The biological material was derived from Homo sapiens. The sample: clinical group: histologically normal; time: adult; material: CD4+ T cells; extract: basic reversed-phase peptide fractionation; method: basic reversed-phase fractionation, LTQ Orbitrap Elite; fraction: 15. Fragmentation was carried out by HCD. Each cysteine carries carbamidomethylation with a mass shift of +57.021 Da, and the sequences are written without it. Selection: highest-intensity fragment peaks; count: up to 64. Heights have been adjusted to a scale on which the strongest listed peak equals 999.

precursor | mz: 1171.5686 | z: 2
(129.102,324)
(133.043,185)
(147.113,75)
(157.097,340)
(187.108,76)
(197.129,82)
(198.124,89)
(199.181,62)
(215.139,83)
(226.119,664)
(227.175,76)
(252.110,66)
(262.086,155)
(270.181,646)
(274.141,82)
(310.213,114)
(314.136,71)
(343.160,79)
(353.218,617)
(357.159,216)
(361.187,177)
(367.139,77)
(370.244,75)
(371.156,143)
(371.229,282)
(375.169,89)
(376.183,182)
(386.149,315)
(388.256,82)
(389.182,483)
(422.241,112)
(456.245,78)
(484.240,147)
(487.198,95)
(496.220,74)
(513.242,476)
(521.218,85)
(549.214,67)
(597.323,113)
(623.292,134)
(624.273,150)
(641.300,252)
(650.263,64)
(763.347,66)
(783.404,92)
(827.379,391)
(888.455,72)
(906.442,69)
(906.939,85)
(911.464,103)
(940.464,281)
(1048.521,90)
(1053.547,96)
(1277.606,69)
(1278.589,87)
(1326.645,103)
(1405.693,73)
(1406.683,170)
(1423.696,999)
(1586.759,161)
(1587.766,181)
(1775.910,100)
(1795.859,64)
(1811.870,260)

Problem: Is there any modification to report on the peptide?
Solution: Affirmative: carbamylation on the N-terminus.

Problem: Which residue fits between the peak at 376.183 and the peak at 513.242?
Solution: Here the gap is 137.059, a match for histidine (H) with its residue mass of 137.059.

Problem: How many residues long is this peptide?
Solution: Number of residues: 19.

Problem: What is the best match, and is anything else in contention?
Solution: (carb)-ILTCPQYPGSEILWQHNDK
Posterior probability: 99%
Other possibilities: -

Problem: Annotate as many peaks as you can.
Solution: 147.113 [y1]; 376.183 [y3]; 513.242 [y4]; 641.300 [y5]; 827.379 [y6]; 940.464 [y7]; 1053.547 [y8]; 1326.645 [y11]; 1423.696 [y12]; 1586.759 [y13]; 1811.870 [y15]; 906.442 [y15++]; 157.097 [b1]; 270.181 [b2]; 371.229 [b3]; 496.220 [y4-NH3]; 623.292 [y5-H2O]; 624.273 [y5-NH3]; 1405.693 [y12-H2O]; 353.218 [b3-H2O]; 129.102 [a1]; 197.129 [int(LT-H2O)]; 198.124 [int(PQ-CO)]; 199.181 [int(IL-CO)]; 215.139 [int(LT)]; 226.119 [int(PQ)]; 227.175 [int(IL)]; 252.110 [int(HN)]; 262.086 [int(TC)]; 357.159 [int(LTC-H2O)]; 367.139 [int(HND)]; 371.156 [int(PGSE)]; 375.169 [int(LTC)]; 386.149 [int(CPQ)]; 389.182 [int(PQY)]; 484.240 [int(PGSEI)]; 487.198 [int(TCPQ)]; 549.214 [int(CPQY)]; 597.323 [int(PGSEIL)]; 133.043 [imm. C(cam)]; 906.939 [y15++ iso1]; 1587.766 [y13 iso1]

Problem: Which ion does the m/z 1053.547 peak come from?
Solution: Peak at m/z 1053.547, assigned y8: the last 8 residues (ILWQHNDK), charge 1+.